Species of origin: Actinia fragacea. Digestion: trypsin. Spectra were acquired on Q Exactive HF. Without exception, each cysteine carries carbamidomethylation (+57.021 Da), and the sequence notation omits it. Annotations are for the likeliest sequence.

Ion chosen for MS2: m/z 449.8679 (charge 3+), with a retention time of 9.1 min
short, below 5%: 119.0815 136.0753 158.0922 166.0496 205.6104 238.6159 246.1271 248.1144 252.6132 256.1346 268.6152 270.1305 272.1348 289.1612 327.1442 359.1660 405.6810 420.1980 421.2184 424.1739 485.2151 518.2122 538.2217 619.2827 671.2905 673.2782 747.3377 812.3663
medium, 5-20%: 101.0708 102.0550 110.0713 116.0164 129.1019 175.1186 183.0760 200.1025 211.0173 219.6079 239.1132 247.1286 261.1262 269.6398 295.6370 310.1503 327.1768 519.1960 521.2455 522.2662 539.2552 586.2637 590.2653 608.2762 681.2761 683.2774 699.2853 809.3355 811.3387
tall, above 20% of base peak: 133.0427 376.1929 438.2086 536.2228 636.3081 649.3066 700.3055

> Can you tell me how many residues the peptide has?
11 residues.

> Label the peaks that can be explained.
Q immonium 101.0708 | H immonium 110.0713 | C(cam) immonium 133.0427 | y1-NH3 158.0922 | y1 175.1186 | int. AQ 200.1025 | b4++ 219.6079 | b2 239.1132 | b5-H2O++ 261.1262 | y4++ 268.6152 | b5++ 270.1305 | y2-NH3 272.1348 | y2 289.1612 | b3 310.1503 | y3-NH3 359.1660 | y3 376.1929 | b4-H2O 420.1980 | b4 438.2086 | y4-H2O 518.2122 | y4-NH3 519.1960 | b5-H2O 521.2455 | y4 536.2228 | b5 539.2552 | y5 649.3066 | a6 671.2905 | b6-H2O 681.2761 | b6 699.2853 | y6 809.3355 | b7 812.3663

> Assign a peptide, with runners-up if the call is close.
HTAQTCICSNR (99%)

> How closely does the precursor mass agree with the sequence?
The calculated value is m/z 449.8679, and the resulting error is -0.1 ppm.

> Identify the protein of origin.
Succinate-semialdehyde dehydrogenase (LOC116301406, A0A6P8IHX6, Actinia tenebrosa), residues 295 to 305.